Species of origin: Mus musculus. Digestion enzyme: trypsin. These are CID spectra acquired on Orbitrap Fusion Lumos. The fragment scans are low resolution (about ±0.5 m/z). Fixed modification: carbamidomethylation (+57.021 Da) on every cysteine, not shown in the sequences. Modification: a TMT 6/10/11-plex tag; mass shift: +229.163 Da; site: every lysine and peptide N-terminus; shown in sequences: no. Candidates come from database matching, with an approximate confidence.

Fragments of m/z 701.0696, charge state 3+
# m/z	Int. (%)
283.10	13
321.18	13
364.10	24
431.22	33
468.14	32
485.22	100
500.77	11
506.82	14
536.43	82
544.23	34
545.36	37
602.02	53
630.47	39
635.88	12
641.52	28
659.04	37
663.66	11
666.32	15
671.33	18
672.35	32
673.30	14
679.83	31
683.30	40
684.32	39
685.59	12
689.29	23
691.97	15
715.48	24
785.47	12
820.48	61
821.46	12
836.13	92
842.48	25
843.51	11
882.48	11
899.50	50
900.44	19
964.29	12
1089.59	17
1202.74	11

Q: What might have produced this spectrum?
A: VISYQPTALGGLQLQQR, firm

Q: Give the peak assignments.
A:
431.22,y3
506.82,y9++
536.43,b8-H2O++
544.23,y4
545.36,b8++
602.02,b9++
630.47,b10++
641.52,y12++
659.04,b11++
672.35,y5
673.30,y5 iso1
715.48,b12++
785.47,y6
820.48,b5
821.46,b5 iso1
836.13,b14++
842.48,y7
843.51,y7 iso1
882.48,y8-NH3
899.50,y8
964.29,b16++
1089.59,b8
1202.74,b9

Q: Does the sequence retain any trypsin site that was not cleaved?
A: Count: 0.